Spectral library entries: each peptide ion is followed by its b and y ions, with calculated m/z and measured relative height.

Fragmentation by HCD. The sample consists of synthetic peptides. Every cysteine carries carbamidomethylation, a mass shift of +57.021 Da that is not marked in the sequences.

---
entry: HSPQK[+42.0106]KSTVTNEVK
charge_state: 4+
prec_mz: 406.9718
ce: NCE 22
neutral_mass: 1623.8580
mz: [590.314, 468.749, 489.267, 518.283, 295.661, 379.540, 246.181, 450.210, 225.098, 374.709, 375.224, 689.383, 418.225, 147.113, 312.835, 568.807, 625.828]
y: [999, 589, 490, 230, 180, 180, 120, 100, 90, 90, 80, 80, 70, 60, 60, 30, 10]
ion: ["y5", "b8++", "y4", "b9++", "y5++", "b10+++", "y2", "b4", "b2", "b6++", "y3", "y6", "b7++", "y1", "b8+++", "b10++", "b11++"]

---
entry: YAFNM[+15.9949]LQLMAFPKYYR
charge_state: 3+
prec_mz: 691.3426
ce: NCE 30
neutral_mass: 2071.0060
mz: [235.108, 726.393, 788.904, 845.926, 944.499, 919.460, 873.462, 658.845, 715.387, 1188.623, 1075.539, 954.979, 363.700, 594.815, 538.273, 175.119, 437.235, 501.246, 756.339, 338.182]
y: [999, 979, 659, 649, 549, 500, 400, 350, 350, 330, 290, 280, 240, 130, 120, 110, 100, 100, 90, 60]
ion: ["b2", "y5", "y12++", "y13++", "y7", "y14++", "y6", "y10++", "y11++", "y9", "y8", "y15++", "y5++", "y9++", "y8++", "y1", "y6++", "y3", "b6", "y2"]

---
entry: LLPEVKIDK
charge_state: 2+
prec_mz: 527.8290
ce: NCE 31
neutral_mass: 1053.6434
mz: [414.745, 828.483, 227.175, 602.387, 731.430, 147.113, 503.319, 375.224, 471.287, 262.140]
y: [999, 519, 110, 110, 80, 40, 40, 30, 30, 20]
ion: ["y7++", "y7", "b2", "y5", "y6", "y1", "y4", "y3", "y8++", "y2"]

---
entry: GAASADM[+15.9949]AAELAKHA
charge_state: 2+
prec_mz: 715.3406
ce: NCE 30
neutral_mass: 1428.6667
mz: [227.114, 200.103, 615.793, 739.410, 426.246, 810.447, 651.311, 1072.509, 539.330, 355.209, 668.373, 957.482, 670.817, 129.066, 473.199, 358.172, 691.272, 536.758, 479.245, 620.234, 891.351, 287.135, 1004.435, 1230.578, 762.309, 1075.472, 1203.567, 572.277]
y: [999, 903, 602, 361, 349, 349, 337, 313, 301, 289, 289, 277, 180, 144, 144, 132, 132, 120, 108, 96, 96, 84, 84, 84, 72, 60, 48, 36]
ion: ["y2", "b3", "y12++", "y7", "y4", "y8", "y13++", "y10", "y5", "y3", "y6", "y9", "b14++", "b2", "b6", "b5", "b8", "y10++", "y9++", "b7", "b10", "b4", "b11", "y12", "b9", "b12", "b13", "y11++"]

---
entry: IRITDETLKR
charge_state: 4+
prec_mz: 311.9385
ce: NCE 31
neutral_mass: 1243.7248
mz: [270.192, 517.346, 175.119, 303.214, 416.298, 646.388, 377.888, 381.211, 259.176, 761.415, 323.698, 431.735, 383.277, 208.653, 862.463, 488.277, 599.351]
y: [999, 999, 965, 880, 880, 423, 406, 356, 288, 237, 203, 203, 135, 119, 68, 34, 34]
ion: ["b2", "y4", "y1", "y2", "y3", "y5", "y9+++", "y6++", "y4++", "y6", "y5++", "y7++", "b3", "y3++", "y7", "y8++", "b5"]

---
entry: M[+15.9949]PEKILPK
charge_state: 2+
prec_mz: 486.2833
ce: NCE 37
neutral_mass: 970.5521
mz: [244.166, 147.113, 357.250, 412.766, 615.317, 824.524, 245.095, 470.334, 598.429, 727.471, 374.138, 502.233]
y: [999, 200, 150, 150, 100, 80, 70, 70, 70, 70, 60, 60]
ion: ["y2", "y1", "y3", "y7++", "b5", "y7", "b2", "y4", "y5", "y6", "b3", "b4"]

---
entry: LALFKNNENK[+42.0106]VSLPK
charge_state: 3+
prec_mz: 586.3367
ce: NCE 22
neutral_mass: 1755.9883
mz: [786.941, 730.399, 822.459, 185.128, 656.865, 543.350, 244.166, 444.282, 607.830, 827.499, 298.213, 657.364, 713.456, 357.250, 414.253, 445.281, 465.756, 700.880, 930.504, 1184.627]
y: [999, 380, 330, 230, 110, 80, 70, 60, 60, 60, 50, 50, 30, 20, 20, 20, 20, 10, 10, 10]
ion: ["y13++", "y12++", "y14++", "b2", "y11++", "y5", "y2", "y4", "b10++", "y7", "b3", "b11++", "y6", "y3", "y7++", "b4", "b8++", "b12++", "b8", "y10"]

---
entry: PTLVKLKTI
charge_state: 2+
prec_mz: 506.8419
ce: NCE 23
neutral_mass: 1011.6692
mz: [441.295, 814.576, 233.150, 199.108, 780.534, 701.492, 602.424, 458.315, 915.624, 312.192, 390.771, 652.439, 411.260, 407.792, 132.102, 361.245, 474.329, 539.355]
y: [999, 879, 639, 599, 579, 440, 430, 420, 410, 280, 240, 230, 200, 160, 150, 130, 100, 80]
ion: ["b8++", "y7", "y2", "b2", "b7", "y6", "y5", "y8++", "y8", "b3", "b7++", "b6", "b4", "y7++", "y1", "y3", "y4", "b5"]

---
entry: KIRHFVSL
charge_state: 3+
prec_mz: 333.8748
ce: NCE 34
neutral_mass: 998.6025
mz: [341.711, 132.102, 268.177, 219.134, 391.245, 110.071, 535.346, 434.761, 682.415, 398.287, 242.186]
y: [999, 959, 440, 370, 300, 230, 190, 120, 110, 80, 10]
ion: ["b5++", "y1", "b4++", "y2", "b6++", "imm. H", "b4", "b7++", "b5", "b3", "b2"]

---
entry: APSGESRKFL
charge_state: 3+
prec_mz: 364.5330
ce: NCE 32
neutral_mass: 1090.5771
mz: [462.251, 923.495, 650.398, 836.462, 418.735, 132.102, 779.441, 279.170, 325.703, 169.097, 510.777, 390.224, 407.265, 563.366, 343.167]
y: [999, 969, 619, 559, 420, 260, 230, 160, 140, 130, 100, 90, 70, 50, 40]
ion: ["y8++", "y8", "y5", "y7", "y7++", "y1", "y6", "y2", "y5++", "b2", "y9++", "y6++", "y3", "y4", "b7++"]